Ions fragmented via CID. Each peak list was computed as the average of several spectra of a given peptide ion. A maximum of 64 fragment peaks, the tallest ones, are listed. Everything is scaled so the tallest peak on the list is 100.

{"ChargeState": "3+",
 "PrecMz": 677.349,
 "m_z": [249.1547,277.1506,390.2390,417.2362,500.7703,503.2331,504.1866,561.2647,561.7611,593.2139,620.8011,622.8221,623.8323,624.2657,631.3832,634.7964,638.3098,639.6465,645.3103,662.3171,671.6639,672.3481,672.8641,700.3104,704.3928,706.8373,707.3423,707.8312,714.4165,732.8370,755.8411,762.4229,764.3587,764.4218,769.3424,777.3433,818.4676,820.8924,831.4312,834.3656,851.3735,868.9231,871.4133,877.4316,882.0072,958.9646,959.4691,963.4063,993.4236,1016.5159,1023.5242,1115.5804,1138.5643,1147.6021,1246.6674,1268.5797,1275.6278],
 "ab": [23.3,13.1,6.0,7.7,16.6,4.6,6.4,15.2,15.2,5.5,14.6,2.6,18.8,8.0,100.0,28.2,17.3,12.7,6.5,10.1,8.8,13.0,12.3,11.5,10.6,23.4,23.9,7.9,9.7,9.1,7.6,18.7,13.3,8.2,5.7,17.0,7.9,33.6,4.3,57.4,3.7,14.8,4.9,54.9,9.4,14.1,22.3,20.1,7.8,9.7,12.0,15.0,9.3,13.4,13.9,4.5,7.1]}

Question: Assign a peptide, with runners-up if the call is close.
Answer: LYILDHHDNFMPFLVR
ID confidence: 0.99

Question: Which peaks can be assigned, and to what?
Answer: 249.1547 a2, 277.1506 b2, 390.2390 b3, 503.2331 internal-LDHH, 504.1866 internal-HHDN, 561.2647 b9²⁺, 561.7611 b9²⁺ iso1, 631.3832 y5, 634.7964 b10²⁺, 638.3098 y10²⁺, 639.6465 y15³⁺, 671.6639 prec-NH3³⁺, 700.3104 b11²⁺, 706.8373 y11²⁺, 707.3423 y11²⁺ iso1, 755.8411 y12-NH3²⁺, 762.4229 y6, 764.3587 y12²⁺, 820.8924 y13²⁺, 868.9231 y14-NH3²⁺, 877.4316 y14²⁺, 958.9646 y15²⁺, 959.4691 y15²⁺ iso1, 1023.5242 y8, 1138.5643 y9, 1268.5797 b10, 1275.6278 y10